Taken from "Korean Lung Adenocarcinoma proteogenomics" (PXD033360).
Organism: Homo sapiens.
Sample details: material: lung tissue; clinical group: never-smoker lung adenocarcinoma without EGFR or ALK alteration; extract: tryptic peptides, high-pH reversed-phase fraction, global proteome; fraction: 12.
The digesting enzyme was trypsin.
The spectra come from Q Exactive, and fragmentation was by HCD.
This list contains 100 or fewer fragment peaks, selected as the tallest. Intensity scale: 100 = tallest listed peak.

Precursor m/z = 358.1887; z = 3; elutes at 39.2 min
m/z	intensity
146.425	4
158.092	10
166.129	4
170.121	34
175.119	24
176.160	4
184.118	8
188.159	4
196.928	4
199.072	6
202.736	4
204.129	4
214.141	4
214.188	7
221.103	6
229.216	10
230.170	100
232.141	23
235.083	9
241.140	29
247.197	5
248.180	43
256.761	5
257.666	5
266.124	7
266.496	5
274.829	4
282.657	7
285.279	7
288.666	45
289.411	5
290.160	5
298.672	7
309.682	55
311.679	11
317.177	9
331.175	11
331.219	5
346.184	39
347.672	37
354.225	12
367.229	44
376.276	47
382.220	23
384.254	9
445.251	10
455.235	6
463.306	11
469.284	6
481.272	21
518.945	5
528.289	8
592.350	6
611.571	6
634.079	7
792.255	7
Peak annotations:
ion	m/z
y1 +R	175.119
y2 +G	232.141
y3 +N	346.184
y4 +V	445.251
b1 +(+229.16)-H	367.229
b1²⁺	184.118
b2 +N	481.272
b2²⁺	241.140
y1-NH3	158.092
y5-CH4SO	528.289
whole tag	230.170
Proposed peptide: (+229.16)-HNM(+15.99)VNGR
Chance of being right: 0.99
Alternative assignments: n/a
Matched intensity: 38% | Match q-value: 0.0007 | Protein's organism: Homo sapiens | Measured neutral mass: 1071.544 Da